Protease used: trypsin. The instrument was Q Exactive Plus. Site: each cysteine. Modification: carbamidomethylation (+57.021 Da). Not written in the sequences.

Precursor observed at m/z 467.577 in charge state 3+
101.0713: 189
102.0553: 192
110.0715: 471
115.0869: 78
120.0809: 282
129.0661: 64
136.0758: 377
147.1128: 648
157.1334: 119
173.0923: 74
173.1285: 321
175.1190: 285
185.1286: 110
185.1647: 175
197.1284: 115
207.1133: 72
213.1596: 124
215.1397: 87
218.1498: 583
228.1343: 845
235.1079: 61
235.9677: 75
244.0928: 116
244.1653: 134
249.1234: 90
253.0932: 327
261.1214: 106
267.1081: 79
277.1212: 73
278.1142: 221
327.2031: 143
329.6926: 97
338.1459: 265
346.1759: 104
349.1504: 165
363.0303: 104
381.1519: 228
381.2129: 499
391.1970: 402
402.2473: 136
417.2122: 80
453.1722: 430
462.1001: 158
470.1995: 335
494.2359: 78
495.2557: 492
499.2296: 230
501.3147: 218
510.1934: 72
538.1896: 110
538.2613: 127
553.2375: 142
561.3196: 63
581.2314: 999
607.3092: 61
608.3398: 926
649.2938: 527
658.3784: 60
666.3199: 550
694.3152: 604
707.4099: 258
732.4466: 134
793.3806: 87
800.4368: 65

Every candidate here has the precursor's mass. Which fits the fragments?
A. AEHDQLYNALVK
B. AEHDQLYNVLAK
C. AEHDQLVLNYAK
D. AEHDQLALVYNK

AEHDQLVLNYAK, option C. For the b and y ions, the match counts are 6 for A, 7 for B, 11 for C and 6 for D.

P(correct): 0.99
Labelled peaks: immonium Q at 101.0713; immonium E at 102.0553; immonium H at 110.0715; immonium Y at 136.0758; y1 at 147.1128; a2 at 173.0923; internal LV-CO at 185.1647; internal YA-CO at 207.1133; internal LV at 213.1596; y2 at 218.1498; internal LN at 228.1343; internal YA at 235.1079; internal DQ at 244.0928; internal HD at 253.0932; internal EH at 267.1081; internal NY at 278.1142; internal VLN at 327.2031; b3 at 338.1459; internal NYA at 349.1504; internal HDQ at 381.1519; y3 at 381.2129; internal LNY at 391.1970; b4 at 453.1722; internal HDQL at 494.2359; y4 at 495.2557; internal EHDQ at 510.1934; a5 at 553.2375; b5 at 581.2314; y5 at 608.3398; a6 at 666.3199; b6 at 694.3152; y6 at 707.4099; b7 at 793.3806